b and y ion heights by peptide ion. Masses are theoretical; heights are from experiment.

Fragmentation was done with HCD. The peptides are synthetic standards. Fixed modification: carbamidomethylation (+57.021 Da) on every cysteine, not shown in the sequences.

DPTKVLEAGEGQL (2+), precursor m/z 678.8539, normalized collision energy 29
132.102 [0.283] = y1
213.087 [0.244] = b2
260.160 [0.424] = y2
314.135 [0.399] = b3
317.182 [0.404] = y3
392.216 [0.030] = b7++
427.735 [0.072] = b8++
442.230 [0.508] = b4
446.225 [0.066] = y4
456.245 [0.154] = b9++
503.246 [0.292] = y5
520.767 [0.485] = b10++
541.298 [0.825] = b5
549.277 [0.283] = b11++
574.283 [0.490] = y6
613.307 [0.218] = b12++
621.340 [0.086] = y12++
654.382 [1.000] = b6
703.326 [0.182] = y7
783.425 [0.848] = b7
816.410 [0.074] = y8
854.462 [0.696] = b8
911.483 [0.454] = b9
1040.526 [0.620] = b10
1043.573 [0.065] = y10
1097.547 [0.318] = b11
1144.621 [0.062] = y11
1225.606 [0.105] = b12

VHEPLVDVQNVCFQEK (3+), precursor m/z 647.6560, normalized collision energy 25
147.113 [0.348] = y1
237.135 [0.144] = b2
366.177 [0.300] = b3
395.708 [0.306] = b7++
445.243 [0.133] = b8++
509.272 [0.204] = b9++
551.282 [0.286] = y4
566.293 [0.348] = b10++
576.314 [0.443] = b5
675.382 [0.338] = b6
695.843 [0.104] = b12++
711.313 [0.695] = y5
790.409 [1.000] = b7
810.381 [0.376] = y6
889.478 [0.299] = b8
924.424 [0.641] = y7
1017.536 [0.154] = b9
1052.483 [0.162] = y8
1131.579 [0.169] = b10

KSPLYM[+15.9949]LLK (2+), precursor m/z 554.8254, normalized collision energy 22
147.113 [0.130] = y1
216.134 [0.579] = b2
260.197 [0.026] = y2
368.689 [0.019] = b6++
373.281 [0.017] = y3
425.231 [0.028] = b7++
426.271 [0.013] = b4
447.262 [0.543] = y7++
481.773 [0.038] = b8++
490.778 [0.297] = y8++
520.316 [0.021] = y4
683.380 [0.065] = y5
796.464 [0.026] = y6
849.454 [0.049] = b7
893.516 [1.000] = y7
962.538 [0.179] = b8
980.549 [0.713] = y8

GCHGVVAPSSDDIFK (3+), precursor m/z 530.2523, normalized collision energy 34
147.113 [0.413] = y1
204.136 [0.067] = y3++
294.181 [0.358] = y2
355.118 [0.136] = b3
389.687 [0.050] = b8++
407.265 [0.136] = y3
412.140 [0.359] = b4
454.722 [1.000] = y8++
511.208 [0.628] = b5
522.292 [0.172] = y4
589.309 [0.040] = y11++
610.277 [0.595] = b6
637.319 [0.152] = y5
681.314 [0.549] = b7
724.351 [0.450] = y6
811.383 [0.851] = y7
908.436 [0.643] = y8
979.473 [0.062] = y9

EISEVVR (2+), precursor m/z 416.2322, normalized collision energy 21
175.119 [0.149] = y1
243.134 [0.111] = b2
251.653 [0.007] = y4++
274.187 [0.321] = y2
295.169 [0.397] = y5++
330.166 [0.005] = b3
351.711 [0.021] = y6++
373.256 [0.519] = y3
459.209 [0.002] = b4
502.298 [0.207] = y4
558.277 [0.002] = b5
589.330 [1.000] = y5
702.414 [0.012] = y6

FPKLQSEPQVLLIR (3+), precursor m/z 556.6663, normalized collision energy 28
175.119 [0.048] = y1
245.128 [0.028] = b2
257.689 [0.015] = y4++
288.203 [0.063] = y2
307.223 [0.009] = y5++
307.687 [0.006] = b5++
351.203 [0.030] = b6++
371.253 [0.009] = y6++
373.223 [0.021] = b3
401.287 [0.201] = y3
415.724 [0.116] = b7++
419.779 [1.000] = y7++
464.250 [0.068] = b8++
486.307 [0.029] = b4
514.371 [0.488] = y4
528.280 [0.131] = b9++
577.814 [0.059] = b10++
613.440 [0.469] = y5
614.366 [0.046] = b5
634.356 [0.019] = b11++
690.898 [0.005] = b12++
701.398 [0.060] = b6
712.435 [0.032] = y12++
741.498 [0.155] = y6
760.962 [0.075] = y13++
830.441 [0.459] = b7
838.551 [0.488] = y7
927.493 [0.008] = b8
967.594 [0.004] = y8
1054.625 [0.013] = y9
1055.552 [0.059] = b9
1154.620 [0.015] = b10
1295.768 [0.004] = y11

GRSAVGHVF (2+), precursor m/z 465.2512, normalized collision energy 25
166.086 [0.035] = y1
214.130 [0.007] = b2
265.155 [0.116] = y2
333.178 [1.000] = b7++
382.712 [0.602] = b8++
402.214 [0.012] = y3
459.235 [0.019] = y4
471.267 [0.036] = b5
528.289 [0.078] = b6
665.348 [0.362] = b7
716.373 [0.010] = y7
764.416 [0.007] = b8

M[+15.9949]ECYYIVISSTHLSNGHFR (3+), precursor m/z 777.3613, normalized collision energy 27
175.119 [0.115] = y1
277.085 [0.317] = b2
437.116 [0.238] = b3
578.286 [0.089] = y10++
621.802 [0.289] = y11++
630.311 [0.093] = y5
678.344 [0.333] = y12++
717.343 [0.388] = y6
727.879 [0.790] = y13++
784.421 [0.700] = y14++
830.427 [0.276] = y7
865.952 [0.664] = y15++
947.484 [0.632] = y16++
967.486 [0.094] = y8
1027.499 [1.000] = y17++
1092.021 [0.074] = y18++
1155.565 [0.245] = y10
1242.597 [0.275] = y11
1355.682 [0.219] = y12